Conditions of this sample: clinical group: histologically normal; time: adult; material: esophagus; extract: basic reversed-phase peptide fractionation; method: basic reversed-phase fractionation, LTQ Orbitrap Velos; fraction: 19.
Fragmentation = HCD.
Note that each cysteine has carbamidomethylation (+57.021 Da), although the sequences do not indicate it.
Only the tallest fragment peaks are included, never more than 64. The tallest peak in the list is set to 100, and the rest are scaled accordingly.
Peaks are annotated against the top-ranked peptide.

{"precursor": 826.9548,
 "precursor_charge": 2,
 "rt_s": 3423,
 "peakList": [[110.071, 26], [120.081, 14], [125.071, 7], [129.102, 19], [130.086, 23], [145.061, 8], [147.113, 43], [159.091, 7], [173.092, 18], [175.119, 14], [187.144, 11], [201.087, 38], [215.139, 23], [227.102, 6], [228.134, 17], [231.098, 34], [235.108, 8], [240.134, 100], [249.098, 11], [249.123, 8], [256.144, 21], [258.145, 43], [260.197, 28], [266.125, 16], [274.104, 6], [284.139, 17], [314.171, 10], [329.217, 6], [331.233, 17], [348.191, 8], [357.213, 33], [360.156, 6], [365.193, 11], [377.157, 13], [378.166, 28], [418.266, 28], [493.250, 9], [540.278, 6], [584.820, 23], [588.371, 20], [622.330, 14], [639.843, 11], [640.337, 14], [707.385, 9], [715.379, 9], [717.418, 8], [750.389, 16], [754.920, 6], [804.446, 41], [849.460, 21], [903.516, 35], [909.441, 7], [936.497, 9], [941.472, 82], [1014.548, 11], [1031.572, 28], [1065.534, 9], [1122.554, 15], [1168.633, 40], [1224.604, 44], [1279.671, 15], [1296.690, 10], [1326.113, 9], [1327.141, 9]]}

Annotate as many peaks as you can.
y1 (147.11); y2 (260.20); y3 (331.23); y4 (418.27); y6 (588.37); y7 (717.42); y8 (804.45); y9 (903.52); y10 (1031.57); y11 (1168.63); y11++ (584.82); y12 (1296.69); y14++ (754.92); b1 (145.06); b2 (258.15); b3 (357.21); b5 (622.33); b6 (750.39); b7 (849.46); b8 (936.50); b9 (1065.53); b10 (1122.55); y1-H2O (129.10); y1-NH3 (130.09); y10-NH3 (1014.55); y12-NH3 (1279.67); y12-H2O++ (639.84); y12-NH3++ (640.34); b2-H2O (240.13); a3 (329.22); int VQ (228.13); int QH (266.13); int SEG (274.10); int VQH (365.19); int VQHQ (493.25); imm(H) (110.07)

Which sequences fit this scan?
(carb)-TLVQHQVSEGLSALK 0.99